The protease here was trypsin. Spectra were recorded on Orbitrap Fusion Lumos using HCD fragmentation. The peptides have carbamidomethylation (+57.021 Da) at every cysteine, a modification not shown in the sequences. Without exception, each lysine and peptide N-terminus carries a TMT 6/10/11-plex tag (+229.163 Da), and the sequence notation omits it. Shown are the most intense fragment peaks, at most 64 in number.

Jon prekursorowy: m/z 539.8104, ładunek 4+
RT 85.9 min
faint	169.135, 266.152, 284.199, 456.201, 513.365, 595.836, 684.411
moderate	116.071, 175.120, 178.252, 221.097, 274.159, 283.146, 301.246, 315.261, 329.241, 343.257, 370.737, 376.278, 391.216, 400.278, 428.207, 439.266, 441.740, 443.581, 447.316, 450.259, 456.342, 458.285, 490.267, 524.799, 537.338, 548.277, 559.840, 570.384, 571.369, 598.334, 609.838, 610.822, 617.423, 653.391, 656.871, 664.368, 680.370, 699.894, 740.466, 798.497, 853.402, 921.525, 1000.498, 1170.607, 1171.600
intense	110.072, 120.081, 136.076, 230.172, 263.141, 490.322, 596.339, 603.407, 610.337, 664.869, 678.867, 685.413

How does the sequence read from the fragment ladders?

Since the precursor at m/z 539.8104 has charge 4+, its neutral mass is 2155.212 Da.

y-ion series, C-terminus onward, starting at 19.018 (water plus a proton):
y1 376.278: +357.260 = K(+229.16)
y2 490.322: +114.044 = N
y3 603.407: +113.085 = L/I
y4 740.466: +137.059 = H
MH+ exceeds the last y ion by 1415.75, corresponding to a gap (residues unknown)

b series, read from the N-terminus, starting from a proton (1.007):
b1 343.257: +342.250 = L/I with the terminal +229.16
b2 456.342: +113.085 = L/I
b3 513.365: +57.023 = G
b4 570.384: +57.019 = G
b5 685.413: +115.029 = D
b6 798.497: +113.084 = L/I

Given the precursor mass, the b ion at 798.497 and the y ion at 740.466 break bonds that are 618.26 apart: a gap (residues unknown)

Combined: LLGGDL[618.26 Da]HLNK. These steps give only the mass of each gap. I and L are not distinguished.

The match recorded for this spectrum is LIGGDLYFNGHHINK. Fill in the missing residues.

Gap 618.26 -> YFNGH (618.255)
Peptide mass: 2155.194 Da (calculated).

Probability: 99%
What each peak is: b5 = 685.413, immonium H = 110.072, immonium Y = 136.076, whole tag = 230.172, y2 = 490.322, y3 = 603.407, immonium F = 120.081, b6 = 798.497, y1 = 376.278, y4 = 740.466, y8^2 = 598.334, b1 = 343.257, y7^2 = 524.799, y4^2 = 370.737, b2 = 456.342, y5^2 = 439.266, a1 = 315.261, b4 = 570.384, b3 = 513.365, FNGH internal = 456.201